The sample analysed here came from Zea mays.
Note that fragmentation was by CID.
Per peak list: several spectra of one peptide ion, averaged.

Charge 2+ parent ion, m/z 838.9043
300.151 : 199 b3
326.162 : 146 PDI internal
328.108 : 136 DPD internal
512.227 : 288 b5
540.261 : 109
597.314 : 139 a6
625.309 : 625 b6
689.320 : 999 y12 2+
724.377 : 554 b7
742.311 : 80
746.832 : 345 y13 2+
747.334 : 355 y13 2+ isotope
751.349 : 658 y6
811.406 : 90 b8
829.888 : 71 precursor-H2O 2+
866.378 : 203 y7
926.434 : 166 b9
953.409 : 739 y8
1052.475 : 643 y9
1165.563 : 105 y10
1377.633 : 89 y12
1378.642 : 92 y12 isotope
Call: LADPDIVSDPSEYQK, 99%
Elemental formula: C73H113N17O28
Theoretical neutral mass: 1675.7941 Da
Intensity explained: 97%
Order not fixed by the main ion series: L1-A2, P4-D5, P10-K15